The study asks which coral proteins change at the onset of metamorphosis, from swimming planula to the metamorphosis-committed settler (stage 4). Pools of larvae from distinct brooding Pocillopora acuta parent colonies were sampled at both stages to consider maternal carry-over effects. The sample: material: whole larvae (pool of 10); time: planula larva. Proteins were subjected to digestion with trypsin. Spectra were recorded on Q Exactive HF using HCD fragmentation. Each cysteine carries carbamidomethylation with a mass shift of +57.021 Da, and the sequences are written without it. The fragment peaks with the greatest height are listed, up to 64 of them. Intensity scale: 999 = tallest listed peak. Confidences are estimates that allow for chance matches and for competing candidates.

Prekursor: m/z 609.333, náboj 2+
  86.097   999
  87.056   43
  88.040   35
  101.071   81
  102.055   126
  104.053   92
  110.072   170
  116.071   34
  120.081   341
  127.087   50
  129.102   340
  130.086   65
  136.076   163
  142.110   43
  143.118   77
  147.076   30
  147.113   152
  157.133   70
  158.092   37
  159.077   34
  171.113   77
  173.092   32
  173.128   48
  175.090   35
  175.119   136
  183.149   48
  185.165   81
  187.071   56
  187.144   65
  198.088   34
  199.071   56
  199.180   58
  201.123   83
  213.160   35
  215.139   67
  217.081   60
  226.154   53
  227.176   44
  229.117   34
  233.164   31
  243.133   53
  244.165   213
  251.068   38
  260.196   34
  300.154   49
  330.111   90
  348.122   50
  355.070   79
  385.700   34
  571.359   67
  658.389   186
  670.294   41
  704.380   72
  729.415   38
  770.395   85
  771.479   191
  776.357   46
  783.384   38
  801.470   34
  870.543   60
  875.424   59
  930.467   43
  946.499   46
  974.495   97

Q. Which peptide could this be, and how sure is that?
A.
* ESMVISPSVLR, probability 0.99

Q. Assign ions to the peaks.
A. 86.097 Imm-L/I, 102.055 a1, 104.053 Imm-M, 158.092 y1-NH3, 175.119 y1, 199.071 b2-H2O, 217.081 b2, 330.111 b3-H2O, 348.122 b3, 571.359 y5, 658.389 y6, 771.479 y7, 870.543 y8, 930.467 b9

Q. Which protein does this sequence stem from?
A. Uncharacterized protein (pdam_00014282, A0A3M6V481, Pocillopora damicornis), residues 1689 to 1699 (not unique: other genes encoding it, 1).